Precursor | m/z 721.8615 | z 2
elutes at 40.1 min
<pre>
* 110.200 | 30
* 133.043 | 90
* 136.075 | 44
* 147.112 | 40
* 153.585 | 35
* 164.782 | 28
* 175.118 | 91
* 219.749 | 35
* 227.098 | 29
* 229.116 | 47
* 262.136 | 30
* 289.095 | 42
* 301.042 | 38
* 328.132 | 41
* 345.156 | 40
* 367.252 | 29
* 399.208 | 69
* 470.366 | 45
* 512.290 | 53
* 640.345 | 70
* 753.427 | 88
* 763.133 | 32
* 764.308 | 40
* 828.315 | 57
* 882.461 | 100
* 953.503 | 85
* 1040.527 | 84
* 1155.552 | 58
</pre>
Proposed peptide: SSLDSAELQLSHR, 99%
Calculated monoisotopic mass: 1441.7161 Da
Mass error: -5.3 ppm
Explained intensity: 47%
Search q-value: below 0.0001
Source protein: EVE domain-containing protein (NITMOv2_1337, A0A0K2G9Z4)
Position in protein: 15-27
Neutral mass: 1441.708 Da
Matched peaks:
y1: 175.118
y3: 399.208
y4: 512.290
y5: 640.345
y6: 753.427
y7: 882.461
y8: 953.503
y9: 1040.527
y10: 1155.552

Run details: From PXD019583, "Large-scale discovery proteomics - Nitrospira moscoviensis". Sample species: Nitrospira moscoviensis. Sample details: run type: fraction series; strain: M-1; genome: NZ_CP011801.1; material: cells; medium: NOB mineral salts medium with nitrite; setting: membrane bioreactor, steady state; extract: soluble protein fraction, high pH reversed-phase fractionated; fraction: high pH fraction 8. Digestion: trypsin. Measured on Q Exactive.